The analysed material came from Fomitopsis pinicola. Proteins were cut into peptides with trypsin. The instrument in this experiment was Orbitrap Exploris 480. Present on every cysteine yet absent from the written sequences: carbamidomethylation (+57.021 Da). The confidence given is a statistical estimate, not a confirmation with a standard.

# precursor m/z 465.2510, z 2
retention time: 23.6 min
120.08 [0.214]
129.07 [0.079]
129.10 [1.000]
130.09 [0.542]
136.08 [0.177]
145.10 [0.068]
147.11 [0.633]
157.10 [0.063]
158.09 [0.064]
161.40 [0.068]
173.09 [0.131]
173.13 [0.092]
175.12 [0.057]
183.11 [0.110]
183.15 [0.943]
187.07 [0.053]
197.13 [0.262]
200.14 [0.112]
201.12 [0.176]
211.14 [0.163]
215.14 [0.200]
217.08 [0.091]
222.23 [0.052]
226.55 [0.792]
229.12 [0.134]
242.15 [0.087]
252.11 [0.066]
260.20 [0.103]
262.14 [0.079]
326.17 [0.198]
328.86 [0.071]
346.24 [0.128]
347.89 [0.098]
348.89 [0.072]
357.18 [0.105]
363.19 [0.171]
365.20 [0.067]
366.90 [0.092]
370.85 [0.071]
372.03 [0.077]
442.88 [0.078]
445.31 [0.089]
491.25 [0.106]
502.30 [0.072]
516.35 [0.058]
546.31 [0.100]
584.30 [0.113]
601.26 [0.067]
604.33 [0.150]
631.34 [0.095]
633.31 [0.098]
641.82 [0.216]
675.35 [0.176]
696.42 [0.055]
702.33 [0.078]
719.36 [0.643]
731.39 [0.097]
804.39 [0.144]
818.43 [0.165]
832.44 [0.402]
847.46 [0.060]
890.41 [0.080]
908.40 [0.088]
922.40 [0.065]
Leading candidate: PIDLQTDK
How sure: confident, 99%
PTMs: none
Formula: C40H68N10O15
Theoretical neutral mass: 928.4866 Da
Mass error: +1.0 ppm
Share of listed intensity explained: 47%
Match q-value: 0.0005
Neutral mass: 928.487 Da
Peak annotations:
147.11  y1
262.14  y2
363.19  y3
491.25  y4
604.33  y5
719.36  y6
832.44  y7
211.14  b2
326.17  b3
129.10  y1-H2O
130.09  y1-NH3
702.33  y6-NH3
183.15  a2
357.18  internal DLQ
Likely co-fragmented peptide: FRLEEEAAVAKK [z=3] - y3 346.24, y4 445.31, y5 516.35, b4 546.31, b5 675.35, b6 804.39